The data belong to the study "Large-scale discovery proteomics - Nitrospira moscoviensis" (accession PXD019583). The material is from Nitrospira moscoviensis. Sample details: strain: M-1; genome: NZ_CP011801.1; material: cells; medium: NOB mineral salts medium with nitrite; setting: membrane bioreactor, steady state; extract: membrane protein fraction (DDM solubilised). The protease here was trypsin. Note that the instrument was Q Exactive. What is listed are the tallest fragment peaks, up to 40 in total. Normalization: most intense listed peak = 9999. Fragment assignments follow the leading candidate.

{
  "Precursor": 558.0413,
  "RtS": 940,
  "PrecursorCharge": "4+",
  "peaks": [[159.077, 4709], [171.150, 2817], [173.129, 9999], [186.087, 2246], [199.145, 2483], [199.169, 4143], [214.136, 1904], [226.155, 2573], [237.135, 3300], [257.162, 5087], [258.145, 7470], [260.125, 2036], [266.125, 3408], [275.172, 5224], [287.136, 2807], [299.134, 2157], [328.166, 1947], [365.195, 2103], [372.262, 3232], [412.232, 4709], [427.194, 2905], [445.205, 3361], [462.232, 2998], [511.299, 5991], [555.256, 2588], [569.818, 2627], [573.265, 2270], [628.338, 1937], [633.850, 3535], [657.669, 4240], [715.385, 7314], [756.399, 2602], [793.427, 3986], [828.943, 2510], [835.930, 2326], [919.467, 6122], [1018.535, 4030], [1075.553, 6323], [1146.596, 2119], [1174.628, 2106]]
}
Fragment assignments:
  275.172 y2 +QK
  412.232 y3 +H
  511.299 y4 +V
  569.818 y10(2+)
  633.850 y11(2+) +Q
  715.385 y12(2+) +Y
  793.427 y14(2+) +GV
  828.943 y15(2+) +A
  159.077 b2 +TG
  260.125 b3 +T
  445.205 b5 +GQ
  573.265 b6 +Q
  257.162 y2-H2O
  258.145 y2-NH3
  756.399 y13-NH3(2+)
  299.134 b4-H2O
  427.194 b5-H2O
  555.256 b6-H2O
  186.087 int(GQ)
  237.135 int(VH)
  266.125 int(HQ)
  287.136 int(TGQ)
  365.195 int(VHQ)
Leading candidate: TGTGQQAGVYQTRLAADVHQK
P(correct): 99%
Modified residues: none | Elemental formula: C94H153N31O32 | Share of listed intensity explained: 58% | Bonds covered: 11 of 20 | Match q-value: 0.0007 | Protein match: Putative Lipoprotein, TraT related (NITMOv2_4833, A0A0K2GJT5) | Residues: 193-213 | Species: Nitrospira moscoviensis | Measured neutral mass: 2228.136 Da | Residues the ladder does not order: T1-G2, G4-Q5, G8-V9, T12-D17, Q20-K21